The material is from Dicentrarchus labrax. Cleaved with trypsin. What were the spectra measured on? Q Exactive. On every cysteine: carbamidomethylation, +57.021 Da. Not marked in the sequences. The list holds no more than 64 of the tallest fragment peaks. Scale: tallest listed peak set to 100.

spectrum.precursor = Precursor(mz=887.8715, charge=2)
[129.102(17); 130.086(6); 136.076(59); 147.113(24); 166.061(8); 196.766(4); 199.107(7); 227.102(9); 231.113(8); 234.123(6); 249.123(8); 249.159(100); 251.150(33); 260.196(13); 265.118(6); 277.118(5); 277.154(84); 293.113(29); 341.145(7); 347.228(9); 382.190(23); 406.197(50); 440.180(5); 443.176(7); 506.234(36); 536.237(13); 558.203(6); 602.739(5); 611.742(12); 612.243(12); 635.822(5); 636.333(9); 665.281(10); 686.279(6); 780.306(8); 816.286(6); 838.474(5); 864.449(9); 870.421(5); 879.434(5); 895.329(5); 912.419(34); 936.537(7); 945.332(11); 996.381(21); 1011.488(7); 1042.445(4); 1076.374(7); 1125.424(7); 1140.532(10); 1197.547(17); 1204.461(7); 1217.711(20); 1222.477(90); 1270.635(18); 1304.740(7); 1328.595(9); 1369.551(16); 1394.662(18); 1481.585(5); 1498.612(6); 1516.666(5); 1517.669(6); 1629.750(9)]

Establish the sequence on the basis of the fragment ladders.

Precursor: m/z 887.8715; charge: 2+; neutral mass: 1773.728 Da.

In the y series, reading runs from the C-terminus and begins at water plus a proton (19.018):
y1 147.113: +128.095 = K
y ion 536.237: +389.124 = a gap that this step does not resolve
y ion 665.281: +129.044 = E
y ion 780.306: +115.025 = D
y ion 895.329: +115.023 = D
y ion 996.381: +101.052 = T
y ion 1125.424: +129.043 = E
y ion 1222.477: +97.053 = P
y ion 1369.551: +147.074 = F
Step from the final y ion to the whole peptide (MH+): 405.18 = a gap that this step does not resolve

Reading from the N-terminal end, the b series starts at a proton (1.007):
b2 277.154: +276.147 = a gap that could be L/I + Y
b3 406.197: +129.043 = E

That gives [276.147]EFPETDDE[389.124]K; these steps do not settle the rest.

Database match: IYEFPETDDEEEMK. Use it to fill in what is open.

- IY: calculated 276.147, observed 276.147
- EEM: calculated 389.126, observed 389.124
Whole peptide: calculated 1773.729 Da, measured 1773.728.

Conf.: 0.99
Peak annotations:
  129.102 y1-H2O
  130.086 y1-NH3
  136.076 imm. Y
  147.113 y1
  199.107 internal-PE-CO
  227.102 internal-PE
  249.123 internal-EF-CO
  249.159 a2
  265.118 internal-YE-CO
  277.118 internal-EF
  277.154 b2
  293.113 internal-YE
  406.197 b3
  440.180 internal-YEF
  443.176 internal-PETD
  536.237 y4
  558.203 internal-PETDD
  602.739 y10-H2O^2+
  611.742 y10^2+
  612.243 y10^2+ isotope
  665.281 y5
  780.306 y6
  895.329 y7
  996.381 y8
  1125.424 y9
  1204.461 y10-H2O
  1222.477 y10
  1369.551 y11